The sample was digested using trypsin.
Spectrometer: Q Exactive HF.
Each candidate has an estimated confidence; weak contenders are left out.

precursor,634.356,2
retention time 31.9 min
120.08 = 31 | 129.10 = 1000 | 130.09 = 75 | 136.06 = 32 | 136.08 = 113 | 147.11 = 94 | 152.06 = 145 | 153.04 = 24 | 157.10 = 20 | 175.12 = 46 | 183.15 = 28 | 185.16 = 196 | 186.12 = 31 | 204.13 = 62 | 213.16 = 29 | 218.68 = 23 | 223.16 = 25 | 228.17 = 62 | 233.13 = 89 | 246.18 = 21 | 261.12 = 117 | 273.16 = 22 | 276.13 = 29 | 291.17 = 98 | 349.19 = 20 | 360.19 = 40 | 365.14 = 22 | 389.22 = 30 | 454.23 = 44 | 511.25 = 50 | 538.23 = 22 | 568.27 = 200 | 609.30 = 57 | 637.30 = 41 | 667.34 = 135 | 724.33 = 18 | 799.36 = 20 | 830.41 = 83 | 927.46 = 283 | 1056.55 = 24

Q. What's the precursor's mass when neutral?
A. 1266.697 Da, found by subtracting 1.00728 from the m/z and multiplying the difference by 2.

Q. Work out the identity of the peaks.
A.
mz,ion
129.10,y1-H2O
927.46,y9
568.27,y6
185.16,a2
667.34,y7
261.12,int(PY)
136.08,Y immonium
291.17,y3
147.11,y1
233.13,int(PY-CO)
830.41,y8
130.09,y1-NH3
228.17,int(VK)
204.13,y2
511.25,y5
454.23,y4
637.30,int(PYVGGY)
360.19,int(PYV)
186.12,y2-H2O
389.22,int(KPY)
213.16,b2
365.14,int(GGYS)
273.16,y3-H2O
157.10,int(VG)

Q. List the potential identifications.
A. LVKPYVGGYSGK (high)

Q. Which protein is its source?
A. Periplasmic oligopeptide-binding protein OppA (oppA, B4EXB0, Proteus mirabilis), residues 518 to 529.